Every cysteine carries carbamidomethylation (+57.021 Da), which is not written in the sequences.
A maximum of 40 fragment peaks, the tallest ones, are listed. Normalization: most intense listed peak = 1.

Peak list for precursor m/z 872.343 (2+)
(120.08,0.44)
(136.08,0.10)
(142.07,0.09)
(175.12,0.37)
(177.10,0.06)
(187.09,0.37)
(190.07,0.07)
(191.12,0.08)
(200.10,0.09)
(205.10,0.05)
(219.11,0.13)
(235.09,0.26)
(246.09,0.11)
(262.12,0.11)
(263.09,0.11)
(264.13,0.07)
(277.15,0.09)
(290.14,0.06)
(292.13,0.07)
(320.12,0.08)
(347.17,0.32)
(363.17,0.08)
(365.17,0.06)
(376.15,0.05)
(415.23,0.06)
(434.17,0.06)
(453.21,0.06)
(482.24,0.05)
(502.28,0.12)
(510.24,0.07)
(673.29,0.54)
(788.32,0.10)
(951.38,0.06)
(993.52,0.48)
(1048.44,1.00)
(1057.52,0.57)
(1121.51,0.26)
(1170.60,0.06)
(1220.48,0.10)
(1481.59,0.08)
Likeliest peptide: MMGGFGDPYDGYYDR (prob. 99%)
Mods: none
Formula: C77H102N18O25S2
Cleavages seen: 9 of 14
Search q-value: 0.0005
Residues the ladder does not order: G3-F5, G6-D7, G11-Y12
Annotation:
(120.08,0.44) "imm F"
(136.08,0.10) "imm Y"
(142.07,0.09) "unassigned"
(175.12,0.37) "y1"
(177.10,0.06) "int GF-CO"
(187.09,0.37) "unassigned"
(190.07,0.07) "unassigned"
(191.12,0.08) "unassigned"
(200.10,0.09) "unassigned"
(205.10,0.05) "int GF"
(219.11,0.13) "unassigned"
(235.09,0.26) "a2"
(246.09,0.11) "int MGG"
(262.12,0.11) "int GGF"
(263.09,0.11) "b2"
(264.13,0.07) "unassigned"
(277.15,0.09) "unassigned"
(290.14,0.06) "y2"
(292.13,0.07) "unassigned"
(320.12,0.08) "unassigned"
(347.17,0.32) "unassigned"
(363.17,0.08) "unassigned"
(365.17,0.06) "unassigned"
(376.15,0.05) "int DPY"
(415.23,0.06) "unassigned"
(434.17,0.06) "unassigned"
(453.21,0.06) "y3"
(482.24,0.05) "unassigned"
(502.28,0.12) "unassigned"
(510.24,0.07) "unassigned"
(673.29,0.54) "y5"
(788.32,0.10) "y6"
(951.38,0.06) "y7"
(993.52,0.48) "unassigned"
(1048.44,1.00) "y8"
(1057.52,0.57) "unassigned"
(1121.51,0.26) "unassigned"
(1170.60,0.06) "unassigned"
(1220.48,0.10) "y10"
(1481.59,0.08) "y13"

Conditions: Species in the dataset: Spodoptera frugiperda and Trichoplusia ni. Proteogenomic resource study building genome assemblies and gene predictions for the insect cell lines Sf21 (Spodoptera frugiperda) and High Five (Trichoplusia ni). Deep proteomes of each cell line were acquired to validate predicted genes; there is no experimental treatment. Conditions of this sample: strain: Sf21; material: cells; extract: tryptic peptides, high pH reversed-phase prefractionated; method: MaxQuant Andromeda peak list, HCD FTMS. The enzyme used for digestion was trypsin. The peak lists were processed by MaxQuant, which moves fragments of known charge to their 1+ m/z.